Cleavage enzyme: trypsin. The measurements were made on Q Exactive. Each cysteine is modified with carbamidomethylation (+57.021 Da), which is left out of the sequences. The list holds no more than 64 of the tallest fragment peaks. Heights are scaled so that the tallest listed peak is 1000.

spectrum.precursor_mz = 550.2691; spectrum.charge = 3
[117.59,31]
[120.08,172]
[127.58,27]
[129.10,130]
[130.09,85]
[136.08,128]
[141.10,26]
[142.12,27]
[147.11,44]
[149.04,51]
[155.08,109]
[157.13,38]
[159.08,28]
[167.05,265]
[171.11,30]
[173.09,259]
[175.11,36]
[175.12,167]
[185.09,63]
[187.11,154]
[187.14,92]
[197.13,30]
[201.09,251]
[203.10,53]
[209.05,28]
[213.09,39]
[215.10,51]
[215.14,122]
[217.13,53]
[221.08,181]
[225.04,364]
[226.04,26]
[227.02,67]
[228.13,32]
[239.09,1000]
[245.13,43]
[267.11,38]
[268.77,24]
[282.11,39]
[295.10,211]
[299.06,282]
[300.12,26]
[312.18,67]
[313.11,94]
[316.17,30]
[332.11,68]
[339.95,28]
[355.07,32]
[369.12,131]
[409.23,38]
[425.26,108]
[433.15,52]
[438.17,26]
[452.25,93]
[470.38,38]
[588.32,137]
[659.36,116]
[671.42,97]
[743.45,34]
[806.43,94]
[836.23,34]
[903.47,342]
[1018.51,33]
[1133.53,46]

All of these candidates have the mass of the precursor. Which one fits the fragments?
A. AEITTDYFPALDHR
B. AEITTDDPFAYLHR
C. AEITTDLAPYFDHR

B, i.e. AEITTDDPFAYLHR. Count of matched b and y ions: 5 for A, 11 for B and 5 for C.

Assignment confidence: very strong
Interpreted peaks:
Imm-F	120.08
Imm-Y	136.08
a2	173.09
y1	175.12
b2	201.09
y2	312.18
int(PFA)	316.17
int(TDD)	332.11
y3	425.26
int(TTDD)	433.15
y7++	452.25
y4	588.32
y5	659.36
y6	806.43
y7	903.47
y8	1018.51
y9	1133.53